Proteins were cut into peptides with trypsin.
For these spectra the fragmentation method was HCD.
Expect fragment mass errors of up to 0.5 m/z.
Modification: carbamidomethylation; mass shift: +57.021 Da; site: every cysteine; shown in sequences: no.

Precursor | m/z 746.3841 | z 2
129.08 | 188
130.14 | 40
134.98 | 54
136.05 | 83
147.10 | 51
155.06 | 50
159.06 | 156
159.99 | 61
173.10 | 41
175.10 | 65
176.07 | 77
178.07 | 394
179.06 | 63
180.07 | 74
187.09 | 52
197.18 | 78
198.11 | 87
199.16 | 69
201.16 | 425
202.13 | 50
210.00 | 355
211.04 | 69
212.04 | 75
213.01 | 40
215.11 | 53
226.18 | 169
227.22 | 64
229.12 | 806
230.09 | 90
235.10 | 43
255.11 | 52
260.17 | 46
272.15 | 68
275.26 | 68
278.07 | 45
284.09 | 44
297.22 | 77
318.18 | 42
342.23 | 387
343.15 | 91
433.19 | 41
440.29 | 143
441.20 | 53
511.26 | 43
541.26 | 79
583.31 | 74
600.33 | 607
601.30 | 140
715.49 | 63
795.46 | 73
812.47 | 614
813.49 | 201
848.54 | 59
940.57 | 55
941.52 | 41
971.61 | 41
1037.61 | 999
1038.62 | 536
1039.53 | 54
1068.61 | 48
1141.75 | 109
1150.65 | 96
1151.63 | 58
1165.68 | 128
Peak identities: y_1 +R (175.10); y_2 +P (272.15); y_4 +PA (440.29); y_5 +C (600.33); y_6 +D (715.49); y_7 +P (812.47); y_8 +Q (940.57); y_9 +P (1037.61); y_10 +L (1150.65); b_2 +DL (229.12); b_3 +L (342.23); y_2-NH3 (255.11); y_5-NH3 (583.31); y_7-NH3 (795.46); a_2 (201.16); y_4 M+1 (441.20); y_5 M+1 (601.30); y_7 M+1 (813.49); y_8 M+1 (941.52); y_9 M+1 (1038.62); y_10 M+1 (1151.63)
Sequences that fit:
#1 DLLLPQPDCPAPR, secure
Modified residues: only the fixed ones
Elemental formula: C65H106N18O20S
Precursor error: -1.0 ppm
Matched intensity: 60%
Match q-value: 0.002
Observed mass: 1490.754 Da
Order not shown by the fragments: D1-L2, P10-A11